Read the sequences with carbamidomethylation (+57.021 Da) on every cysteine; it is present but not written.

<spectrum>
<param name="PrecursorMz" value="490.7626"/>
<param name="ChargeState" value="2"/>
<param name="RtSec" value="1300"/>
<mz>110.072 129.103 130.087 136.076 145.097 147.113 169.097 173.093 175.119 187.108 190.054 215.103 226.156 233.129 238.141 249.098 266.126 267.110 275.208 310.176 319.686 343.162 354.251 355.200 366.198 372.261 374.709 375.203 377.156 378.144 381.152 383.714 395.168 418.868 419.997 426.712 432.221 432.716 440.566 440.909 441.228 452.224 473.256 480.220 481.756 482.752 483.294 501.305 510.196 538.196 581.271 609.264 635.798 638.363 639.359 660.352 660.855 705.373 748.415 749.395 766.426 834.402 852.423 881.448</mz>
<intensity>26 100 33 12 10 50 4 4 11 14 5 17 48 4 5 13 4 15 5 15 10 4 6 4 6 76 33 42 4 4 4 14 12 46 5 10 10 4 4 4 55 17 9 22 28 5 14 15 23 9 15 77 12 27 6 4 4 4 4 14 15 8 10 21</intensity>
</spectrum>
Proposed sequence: VDQHEPKK
P(correct): 0.99
Could also be: n/a
Elemental formula: C42H69N13O14; Monoisotopic mass: 979.5087 Da; Precursor error: +2.0 ppm; Organism: Homo sapiens; Neutral mass: 979.511 Da
Peaks accounted for: 147.113 y1+, 275.208 y2+, 372.261 y3+, 501.305 y4+, 638.363 y5+, 319.686 y5++, 766.426 y6+, 383.714 y6++, 881.448 y7+, 441.228 y7++, 215.103 b2+, 343.162 b3+, 480.220 b4+, 609.264 b5+, 129.103 y1-H2O+, 130.087 y1-NH3+, 354.251 y3-H2O+, 483.294 y4-H2O+, 748.415 y6-H2O+, 749.395 y6-NH3+, 374.709 y6-H2O++, 375.203 y6-NH3++, 432.221 y7-H2O++, 432.716 y7-NH3++, 187.108 a2+, 452.224 a4+, 581.271 a5+, 481.756 p-H2O++, 226.156 int. PK, 249.098 int. HE-H2O, 266.126 int. QH, 267.110 int. HE, 355.200 int. EPK, 377.156 int. QHE-H2O, 381.152 int. DQH, 395.168 int. QHE, 510.196 int. DQHE, 110.072 imm H

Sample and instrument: Sample source (organism): Homo sapiens. Note that fragmentation was by HCD.